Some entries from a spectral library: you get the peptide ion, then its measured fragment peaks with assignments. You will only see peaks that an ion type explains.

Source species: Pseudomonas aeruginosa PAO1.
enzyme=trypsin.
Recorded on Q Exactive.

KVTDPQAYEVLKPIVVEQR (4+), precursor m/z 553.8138
• 175.119 → 12 y1+
• 211.143 → 6 b2-NH3+
• 303.177 → 32 y2+
• 392.178 → 9 int. YEV
• 432.219 → 15 y3+
• 444.247 → 54 b4+
• 484.795 → 10 y8++
• 531.288 → 35 y4+
• 630.356 → 12 y5+
• 669.354 → 12 b6+
• 740.399 → 14 b7+
• 840.494 → 100 y7+
P(correct): 99%

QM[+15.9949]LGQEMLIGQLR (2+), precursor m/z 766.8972
• 175.119 → 98 y1+
• 258.090 → 27 b2-H2O+
• 259.074 → 67 b2-NH3+
• 276.103 → 40 b2+
• 473.280 → 100 y4+
• 586.366 → 45 y5+
• 686.282 → 25 b6-NH3+
• 699.448 → 45 y6+
• 757.898 → 30 p-H2O++
• 830.489 → 60 y7+
• 959.528 → 28 y8+
• 1144.616 → 79 y10+
• 1145.623 → 82 y10+ isotope
• 1257.718 → 86 y11+
P(correct): 99%